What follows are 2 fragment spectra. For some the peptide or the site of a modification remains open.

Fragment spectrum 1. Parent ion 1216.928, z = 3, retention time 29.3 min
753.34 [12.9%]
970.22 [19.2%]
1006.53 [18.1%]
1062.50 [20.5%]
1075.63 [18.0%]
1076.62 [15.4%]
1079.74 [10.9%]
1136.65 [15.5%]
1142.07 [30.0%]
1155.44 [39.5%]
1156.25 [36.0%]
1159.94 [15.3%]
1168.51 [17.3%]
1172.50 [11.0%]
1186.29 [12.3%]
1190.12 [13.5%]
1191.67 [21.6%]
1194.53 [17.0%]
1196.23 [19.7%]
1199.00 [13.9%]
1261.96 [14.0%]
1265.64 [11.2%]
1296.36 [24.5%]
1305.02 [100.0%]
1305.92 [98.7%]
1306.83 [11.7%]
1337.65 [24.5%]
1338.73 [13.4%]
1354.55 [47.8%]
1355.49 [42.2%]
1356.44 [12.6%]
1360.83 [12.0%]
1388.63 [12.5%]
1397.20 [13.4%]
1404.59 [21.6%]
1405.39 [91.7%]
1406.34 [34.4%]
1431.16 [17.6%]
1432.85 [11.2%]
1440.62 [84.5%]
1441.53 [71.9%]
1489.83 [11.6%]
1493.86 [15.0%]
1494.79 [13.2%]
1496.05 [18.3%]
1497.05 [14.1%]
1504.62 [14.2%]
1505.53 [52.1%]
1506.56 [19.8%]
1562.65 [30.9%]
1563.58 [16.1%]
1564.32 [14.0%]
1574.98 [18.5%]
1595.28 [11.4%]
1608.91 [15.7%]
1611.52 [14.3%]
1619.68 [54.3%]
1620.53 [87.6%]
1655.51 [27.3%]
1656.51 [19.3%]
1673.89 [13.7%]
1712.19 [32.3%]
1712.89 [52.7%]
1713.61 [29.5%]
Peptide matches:
- ILNANDEATVSVLGELAAEMNGVFDTTFQSHLNK (prob. 0.90)
Share of listed intensity explained: 34%
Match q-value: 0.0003
Measured neutral mass: 3647.762 Da
Marked peaks: 753.34 b7-NH3; 970.22 y17^2+; 1062.50 y19^2+; 1075.63 y9; 1076.62 y9 M+1; 1155.44 y21^2+; 1172.50 y10-H2O; 1305.02 y24^2+; 1337.65 y11; 1338.73 y11 M+1; 1354.55 y25^2+; 1388.63 b27^2+; 1404.59 y26^2+; 1440.62 y27^2+; 1493.86 y13; 1494.79 y13 M+1; 1504.62 y28^2+; 1562.65 y29^2+; 1619.68 y30^2+; 1712.19 y32^2+

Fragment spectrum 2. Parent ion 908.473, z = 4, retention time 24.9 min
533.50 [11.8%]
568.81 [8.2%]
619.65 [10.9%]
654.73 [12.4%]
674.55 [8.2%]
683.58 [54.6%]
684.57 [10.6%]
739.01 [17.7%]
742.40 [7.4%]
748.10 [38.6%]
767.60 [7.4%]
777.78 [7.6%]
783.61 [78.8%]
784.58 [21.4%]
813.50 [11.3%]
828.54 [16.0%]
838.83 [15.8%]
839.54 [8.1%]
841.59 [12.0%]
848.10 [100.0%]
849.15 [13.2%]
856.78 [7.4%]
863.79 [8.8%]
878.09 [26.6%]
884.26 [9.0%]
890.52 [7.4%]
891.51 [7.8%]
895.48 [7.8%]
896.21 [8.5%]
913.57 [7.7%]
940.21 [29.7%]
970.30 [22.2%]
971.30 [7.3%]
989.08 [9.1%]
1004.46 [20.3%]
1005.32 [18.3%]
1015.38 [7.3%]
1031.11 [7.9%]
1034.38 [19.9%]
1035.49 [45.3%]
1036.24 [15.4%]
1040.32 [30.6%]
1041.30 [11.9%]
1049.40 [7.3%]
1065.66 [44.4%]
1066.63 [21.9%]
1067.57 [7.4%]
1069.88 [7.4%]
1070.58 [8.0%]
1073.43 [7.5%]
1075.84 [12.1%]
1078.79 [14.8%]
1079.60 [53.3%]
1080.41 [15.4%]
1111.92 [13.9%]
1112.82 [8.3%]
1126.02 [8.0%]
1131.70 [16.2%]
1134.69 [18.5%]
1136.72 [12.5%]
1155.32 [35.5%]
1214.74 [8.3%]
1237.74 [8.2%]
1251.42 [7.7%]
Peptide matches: not identified
Measured neutral mass: 3629.863 Da

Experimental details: Sample source (organism): Homo sapiens. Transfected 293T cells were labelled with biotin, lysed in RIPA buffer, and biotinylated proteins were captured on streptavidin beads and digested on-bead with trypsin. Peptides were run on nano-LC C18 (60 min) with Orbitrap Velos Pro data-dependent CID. The proteins underwent trypsin digestion. Instrument: LTQ Orbitrap Velos, CID. Low-resolution MS/MS; allow 0.5 m/z on fragment masses.